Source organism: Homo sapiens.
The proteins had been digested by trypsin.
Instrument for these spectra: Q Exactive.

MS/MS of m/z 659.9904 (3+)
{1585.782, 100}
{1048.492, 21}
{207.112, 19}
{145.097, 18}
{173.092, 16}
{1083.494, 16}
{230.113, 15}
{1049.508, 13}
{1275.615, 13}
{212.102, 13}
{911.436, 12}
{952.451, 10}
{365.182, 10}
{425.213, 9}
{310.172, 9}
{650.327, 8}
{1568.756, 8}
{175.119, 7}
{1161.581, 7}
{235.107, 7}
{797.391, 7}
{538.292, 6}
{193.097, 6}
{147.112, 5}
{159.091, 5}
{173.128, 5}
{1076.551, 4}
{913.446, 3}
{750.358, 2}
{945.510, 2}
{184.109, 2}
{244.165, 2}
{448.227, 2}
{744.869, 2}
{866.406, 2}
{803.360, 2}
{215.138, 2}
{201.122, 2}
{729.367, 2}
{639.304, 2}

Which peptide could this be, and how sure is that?
1) TAGYPNVNIHNFTTSWR	99%

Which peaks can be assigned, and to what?
| m/z | ion |
|---|---|
| 145.10 | a2+ |
| 159.09 | imm(W) |
| 173.09 | b2+ |
| 175.12 | y1+ |
| 212.10 | b3-H2O+ |
| 230.11 | b3+ |
| 425.21 | internal-PNVN |
| 448.23 | y3+ |
| 650.33 | y5+ |
| 744.87 | y12++ |
| 797.39 | y6+ |
| 866.41 | y14-NH3++ |
| 911.44 | y7+ |
| 913.45 | b9-NH3+ |
| 1048.49 | y8+ |
| 1049.51 | b10-H2O+ |
| 1161.58 | y9+ |
| 1275.62 | y10+ |
| 1568.76 | y13-NH3+ |
| 1585.78 | y13+ |

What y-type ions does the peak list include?
y1, y3, y5, y6, y7, y8, y9, y10, y12 and y13.

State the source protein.
Spectrin beta chain, non-erythrocytic 1 (SPTBN1, Q01082), residues 187 to 203.

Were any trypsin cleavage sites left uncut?
None.